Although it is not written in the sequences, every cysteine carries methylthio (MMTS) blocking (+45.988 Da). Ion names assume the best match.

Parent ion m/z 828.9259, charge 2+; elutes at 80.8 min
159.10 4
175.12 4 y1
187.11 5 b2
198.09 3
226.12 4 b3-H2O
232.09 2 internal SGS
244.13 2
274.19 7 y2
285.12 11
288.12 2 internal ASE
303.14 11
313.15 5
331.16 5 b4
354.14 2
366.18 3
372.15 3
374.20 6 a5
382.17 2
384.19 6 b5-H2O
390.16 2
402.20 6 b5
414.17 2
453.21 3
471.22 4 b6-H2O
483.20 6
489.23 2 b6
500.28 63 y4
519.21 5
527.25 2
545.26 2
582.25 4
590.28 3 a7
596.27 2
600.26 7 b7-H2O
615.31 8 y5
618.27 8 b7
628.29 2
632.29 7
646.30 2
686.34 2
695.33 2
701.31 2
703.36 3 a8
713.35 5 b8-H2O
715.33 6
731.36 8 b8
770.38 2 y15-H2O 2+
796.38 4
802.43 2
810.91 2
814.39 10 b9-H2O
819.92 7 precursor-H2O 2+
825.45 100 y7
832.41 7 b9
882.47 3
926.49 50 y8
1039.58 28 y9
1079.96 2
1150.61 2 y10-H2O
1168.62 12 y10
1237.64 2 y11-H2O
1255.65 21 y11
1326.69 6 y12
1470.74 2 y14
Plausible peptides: {"VSGSASELTPIDPEVR": "99%"}
Modified residues: none
Chemical formula: C70H117N19O27
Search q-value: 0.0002
Source protein: Transthyretin-like family protein (HPBE_LOCUS19492, A0A183GBK8)
Residues: 70-85
Observed mass: 1655.837 Da

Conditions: The biological source of the sample is Heligmosomoides polygyrus bakeri. The sample: material: excretory-secretory products; time: L4 stage (6 days post infection). Proteins were subjected to digestion with trypsin. Measurements were performed with LTQ Orbitrap Elite as the instrument.